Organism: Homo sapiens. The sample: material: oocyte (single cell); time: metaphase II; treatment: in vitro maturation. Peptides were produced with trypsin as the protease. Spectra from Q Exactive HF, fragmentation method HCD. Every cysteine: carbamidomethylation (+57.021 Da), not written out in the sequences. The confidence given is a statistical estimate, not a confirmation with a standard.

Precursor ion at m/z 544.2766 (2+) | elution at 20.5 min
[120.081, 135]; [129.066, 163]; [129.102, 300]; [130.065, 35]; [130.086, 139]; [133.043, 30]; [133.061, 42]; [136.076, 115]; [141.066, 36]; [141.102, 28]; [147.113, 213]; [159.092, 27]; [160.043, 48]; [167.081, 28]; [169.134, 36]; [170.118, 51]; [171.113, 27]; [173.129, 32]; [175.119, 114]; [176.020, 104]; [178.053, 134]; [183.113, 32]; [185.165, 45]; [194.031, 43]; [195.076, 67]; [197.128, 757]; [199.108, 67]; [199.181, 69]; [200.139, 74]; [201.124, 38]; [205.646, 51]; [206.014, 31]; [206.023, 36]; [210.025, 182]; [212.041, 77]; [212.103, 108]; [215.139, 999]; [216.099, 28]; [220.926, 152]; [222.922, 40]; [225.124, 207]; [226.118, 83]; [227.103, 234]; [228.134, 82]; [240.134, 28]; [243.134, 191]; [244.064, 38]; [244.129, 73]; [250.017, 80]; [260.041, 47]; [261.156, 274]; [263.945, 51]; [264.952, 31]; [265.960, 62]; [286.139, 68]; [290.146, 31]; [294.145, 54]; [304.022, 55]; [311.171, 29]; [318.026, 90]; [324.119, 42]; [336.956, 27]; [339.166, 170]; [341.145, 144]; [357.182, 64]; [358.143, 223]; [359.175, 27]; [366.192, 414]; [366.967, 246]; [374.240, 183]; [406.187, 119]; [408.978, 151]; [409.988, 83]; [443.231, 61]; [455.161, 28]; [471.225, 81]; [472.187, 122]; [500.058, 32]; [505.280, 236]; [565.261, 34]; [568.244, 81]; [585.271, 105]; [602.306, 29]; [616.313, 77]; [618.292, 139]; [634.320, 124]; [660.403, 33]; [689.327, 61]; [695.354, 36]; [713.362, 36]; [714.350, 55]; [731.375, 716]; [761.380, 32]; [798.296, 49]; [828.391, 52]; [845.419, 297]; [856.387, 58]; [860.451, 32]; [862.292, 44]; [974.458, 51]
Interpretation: EINPEMLNK
ID confidence: high, 99%
Alternative assignments: -
Modified residues: none
Formula: C46H78N12O16S
Calculated mass: 1086.5379 Da
Precursor mass error: +0.6 ppm
Share of listed intensity explained: 54%
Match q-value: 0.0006
Protein: Ubiquitin carboxyl-terminal hydrolase isozyme L1 (UCHL1, P09936)
Ions assigned: 129.102 (y1-H2O) | 130.086 (y1-NH3) | 147.113 (y1) | 199.108 (PE-CO internal) | 200.139 (IN-CO internal) | 212.103 (NP internal) | 215.139 (a2) | 225.124 (b2-H2O) | 227.103 (PE internal) | 228.134 (IN internal) | 243.134 (b2) | 244.129 (y2-NH3) | 261.156 (y2) | 339.166 (b3-H2O) | 341.145 (NPE internal) | 358.143 (PEM internal) | 359.175 (MLN internal) | 366.192 (y6²⁺) | 374.240 (y3) | 471.225 (PEML internal) | 472.187 (NPEM internal) | 505.280 (y4) | 565.261 (b5-H2O) | 585.271 (PEMLN internal) | 616.313 (y5-H2O) | 634.320 (y5) | 713.362 (y6-H2O) | 714.350 (y6-NH3) | 731.375 (y6) | 828.391 (y7-NH3) | 845.419 (y7)